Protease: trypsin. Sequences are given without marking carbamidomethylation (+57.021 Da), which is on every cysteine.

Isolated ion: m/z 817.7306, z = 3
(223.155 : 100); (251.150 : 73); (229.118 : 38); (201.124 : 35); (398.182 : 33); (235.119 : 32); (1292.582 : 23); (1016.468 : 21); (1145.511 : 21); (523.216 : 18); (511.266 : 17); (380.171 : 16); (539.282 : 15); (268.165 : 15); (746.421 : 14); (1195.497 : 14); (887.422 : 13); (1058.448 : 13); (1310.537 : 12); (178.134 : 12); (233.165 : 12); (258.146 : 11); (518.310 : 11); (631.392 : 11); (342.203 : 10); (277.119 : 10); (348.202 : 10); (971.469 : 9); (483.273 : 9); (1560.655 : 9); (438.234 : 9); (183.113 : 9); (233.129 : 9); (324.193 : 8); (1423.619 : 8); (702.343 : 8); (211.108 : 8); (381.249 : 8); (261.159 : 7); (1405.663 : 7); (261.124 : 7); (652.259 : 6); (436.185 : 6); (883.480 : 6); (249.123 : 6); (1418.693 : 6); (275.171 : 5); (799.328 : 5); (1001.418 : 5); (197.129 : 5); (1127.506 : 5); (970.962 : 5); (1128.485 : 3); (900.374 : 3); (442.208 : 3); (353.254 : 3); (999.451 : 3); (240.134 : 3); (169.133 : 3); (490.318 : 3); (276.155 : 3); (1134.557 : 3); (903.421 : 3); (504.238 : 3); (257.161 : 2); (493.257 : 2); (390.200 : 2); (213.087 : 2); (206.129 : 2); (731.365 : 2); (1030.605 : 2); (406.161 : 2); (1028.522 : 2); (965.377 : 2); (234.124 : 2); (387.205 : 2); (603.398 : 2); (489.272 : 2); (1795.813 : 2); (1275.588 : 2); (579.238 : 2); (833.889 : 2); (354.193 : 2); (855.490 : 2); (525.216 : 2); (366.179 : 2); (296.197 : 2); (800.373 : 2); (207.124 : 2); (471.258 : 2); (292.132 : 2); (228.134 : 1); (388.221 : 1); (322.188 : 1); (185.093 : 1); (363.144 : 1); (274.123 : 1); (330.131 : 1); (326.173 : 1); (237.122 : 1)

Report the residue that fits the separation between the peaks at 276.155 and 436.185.
Peak-to-peak difference 160.030; matches cysteine (C) with carbamidomethylation, residue mass 160.031.

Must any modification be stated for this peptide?
No, none.

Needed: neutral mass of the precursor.
Mass (neutral) 2450.170 Da, computed as (m/z − 1.00728) × 3.

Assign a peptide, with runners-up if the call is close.
YPHIPVALHLDHGTTFESCEK - 0.99

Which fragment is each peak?
mz,ion
233.129,a2
258.146,y2-H2O
261.124,b2
268.165,internal-PVA
276.155,y2
322.188,internal-ALH
348.202,internal-PHI
354.193,b6++
366.179,internal-HLD
380.171,b3-H2O
381.249,internal-IPVA
398.182,b3
436.185,y3
483.273,a4
493.257,b4-H2O
511.266,b4
518.310,internal-PVALH
523.216,y4
631.392,internal-PVALHL
652.259,y5
799.328,y6
900.374,y7
970.962,y17++
971.469,y17++ M+1
1001.418,y8
1058.448,y9
1195.497,y10
1310.537,y11
1423.619,y12
1560.655,y13